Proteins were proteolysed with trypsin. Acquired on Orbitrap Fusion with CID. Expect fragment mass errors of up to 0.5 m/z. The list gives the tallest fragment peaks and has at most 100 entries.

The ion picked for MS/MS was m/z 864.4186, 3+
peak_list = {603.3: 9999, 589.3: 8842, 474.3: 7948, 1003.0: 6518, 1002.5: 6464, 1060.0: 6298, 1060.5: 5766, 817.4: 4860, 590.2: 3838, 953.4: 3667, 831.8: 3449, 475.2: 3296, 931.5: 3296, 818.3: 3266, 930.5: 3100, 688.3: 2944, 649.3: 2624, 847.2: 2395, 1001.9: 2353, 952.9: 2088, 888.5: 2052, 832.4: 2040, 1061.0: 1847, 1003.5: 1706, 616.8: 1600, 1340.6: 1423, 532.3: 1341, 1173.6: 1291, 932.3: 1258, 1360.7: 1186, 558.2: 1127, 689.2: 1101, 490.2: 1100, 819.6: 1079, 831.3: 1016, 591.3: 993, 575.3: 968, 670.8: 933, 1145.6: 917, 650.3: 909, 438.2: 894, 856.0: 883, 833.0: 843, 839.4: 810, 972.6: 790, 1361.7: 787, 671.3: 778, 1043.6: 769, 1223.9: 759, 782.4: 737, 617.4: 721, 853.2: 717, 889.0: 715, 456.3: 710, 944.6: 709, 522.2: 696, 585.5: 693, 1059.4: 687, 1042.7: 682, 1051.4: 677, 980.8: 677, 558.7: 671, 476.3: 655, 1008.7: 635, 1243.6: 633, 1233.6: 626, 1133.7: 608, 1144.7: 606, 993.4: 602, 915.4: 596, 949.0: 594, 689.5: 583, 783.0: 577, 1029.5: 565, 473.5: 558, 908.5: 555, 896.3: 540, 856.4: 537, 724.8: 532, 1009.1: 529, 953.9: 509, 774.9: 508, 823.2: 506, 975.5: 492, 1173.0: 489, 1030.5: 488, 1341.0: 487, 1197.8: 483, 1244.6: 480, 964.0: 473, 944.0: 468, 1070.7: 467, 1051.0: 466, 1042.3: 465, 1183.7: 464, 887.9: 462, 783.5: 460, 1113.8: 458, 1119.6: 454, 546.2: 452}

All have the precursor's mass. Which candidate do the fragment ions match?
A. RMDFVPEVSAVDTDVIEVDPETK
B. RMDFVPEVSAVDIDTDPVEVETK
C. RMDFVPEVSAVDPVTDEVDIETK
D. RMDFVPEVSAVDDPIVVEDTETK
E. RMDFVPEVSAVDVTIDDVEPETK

A, peptide RMDFVPEVSAVDTDVIEVDPETK.

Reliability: 0.99
Fragment assignments:
b7 2+: 438.2
y4: 474.3
y4 M+1: 475.2
b4-H2O: 532.3
y5: 589.3
y5 M+1: 590.2
b11 2+: 616.8
b5: 649.3
b5 M+1: 650.3
y6: 688.3
y6 M+1: 689.2
y7: 817.4
y7 M+1: 818.3
b15 2+: 831.8
y8: 930.5
b17 2+: 952.9
b18 2+: 1002.5
y9: 1029.5
b19 2+: 1060.0
y12: 1360.7
y12 M+1: 1361.7